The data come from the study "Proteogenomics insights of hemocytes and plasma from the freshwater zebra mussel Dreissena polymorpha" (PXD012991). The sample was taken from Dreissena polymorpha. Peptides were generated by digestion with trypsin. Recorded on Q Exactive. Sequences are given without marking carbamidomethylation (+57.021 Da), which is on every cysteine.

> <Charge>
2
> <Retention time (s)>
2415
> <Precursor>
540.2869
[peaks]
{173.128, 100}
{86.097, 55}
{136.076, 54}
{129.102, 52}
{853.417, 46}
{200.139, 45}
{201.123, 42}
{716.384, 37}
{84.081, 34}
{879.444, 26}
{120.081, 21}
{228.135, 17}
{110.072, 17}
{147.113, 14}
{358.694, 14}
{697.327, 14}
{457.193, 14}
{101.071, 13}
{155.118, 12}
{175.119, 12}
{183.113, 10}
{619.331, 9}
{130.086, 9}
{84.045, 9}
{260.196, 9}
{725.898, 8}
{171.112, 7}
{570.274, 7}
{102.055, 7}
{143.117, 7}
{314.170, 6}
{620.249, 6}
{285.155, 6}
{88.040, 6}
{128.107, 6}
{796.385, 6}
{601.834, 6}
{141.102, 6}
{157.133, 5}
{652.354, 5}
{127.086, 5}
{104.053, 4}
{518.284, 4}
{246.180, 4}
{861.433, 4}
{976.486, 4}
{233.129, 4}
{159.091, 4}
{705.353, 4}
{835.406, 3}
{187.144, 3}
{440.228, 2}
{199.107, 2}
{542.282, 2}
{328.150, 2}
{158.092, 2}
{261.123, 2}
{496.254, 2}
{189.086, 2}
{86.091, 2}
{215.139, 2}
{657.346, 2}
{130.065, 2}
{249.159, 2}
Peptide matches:
- TVYPTEELK (confidence 0.99)
Elemental formula: C49H78N10O17 | Monoisotopic mass: 1078.5546 Da | Share of listed intensity explained: 63% | Cleavages seen: 6 of 8 | Observed mass: 1078.559 Da | Residues the ladder does not order: T1-V2
Matched peaks:
| m/z | ion |
|---|---|
| 173.128 | a2 |
| 86.097 | imm(L/I) |
| 136.076 | imm(Y) |
| 129.102 | y1-H2O |
| 201.123 | b2 |
| 716.384 | y6 |
| 84.081 | imm(K-NH3) |
| 879.444 | y7 |
| 147.113 | y1 |
| 358.694 | y6++ |
| 457.193 | internal PTEE |
| 183.113 | b2-H2O |
| 619.331 | y5 |
| 130.086 | y1-NH3 |
| 84.045 | imm(E-H2O) |
| 260.196 | y2 |
| 171.112 | internal PT-CO |
| 570.274 | internal PTEEL |
| 102.055 | imm(E) |
| 518.284 | y4 |
| 861.433 | y7-H2O |
| 233.129 | internal YP-CO |
| 440.228 | y7++ |
| 199.107 | internal PT |
| 328.150 | internal PTE |
| 261.123 | internal YP |